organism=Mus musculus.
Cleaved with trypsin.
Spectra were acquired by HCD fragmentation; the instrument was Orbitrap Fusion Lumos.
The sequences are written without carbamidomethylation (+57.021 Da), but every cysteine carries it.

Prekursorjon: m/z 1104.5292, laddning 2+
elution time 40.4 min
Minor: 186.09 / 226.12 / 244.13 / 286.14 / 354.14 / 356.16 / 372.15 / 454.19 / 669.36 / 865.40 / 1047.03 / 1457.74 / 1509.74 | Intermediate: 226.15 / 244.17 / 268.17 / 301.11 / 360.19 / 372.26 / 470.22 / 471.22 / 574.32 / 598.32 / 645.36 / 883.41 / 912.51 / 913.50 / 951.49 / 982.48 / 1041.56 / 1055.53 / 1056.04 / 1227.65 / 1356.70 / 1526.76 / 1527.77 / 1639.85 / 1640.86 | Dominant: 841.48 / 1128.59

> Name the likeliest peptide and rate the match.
{"VADGQIS(ph)TEVSEAPVASDKPK": "good"}

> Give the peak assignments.
841.48: y(8), 1128.59: y(11), 912.51: y(9), 598.32: internal PVASDK, 244.17: y(2), 1227.65: y(12), 1056.04: parent-H3PO4^2+ isotope, 372.26: y(3), 574.32: y(5), 645.36: y(6), 471.22: b(5), 1640.86: y(16)-H3PO4 isotope, 470.22: internal PVASD, 301.11: internal DGQ, 883.41: b(9)-H3PO4, 1055.53: parent-H3PO4^2+, 1639.85: y(16)-H3PO4, 1356.70: y(13), 1527.77: y(15)-H3PO4 isotope, 1526.76: y(15)-H3PO4, 1041.56: y(10), 226.15: y(2)-H2O, 268.17: internal APV, 982.48: b(10)-H3PO4, 372.15: internal ADGQ, 186.09: internal GQ, 454.19: b(5)-NH3, 244.13: internal DK, 1457.74: y(14), 286.14: b(3)

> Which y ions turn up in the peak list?
y2, y3, y5, y6, y8, y9, y10, y11, y12, y13 and y14.

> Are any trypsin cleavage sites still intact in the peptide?
It has none.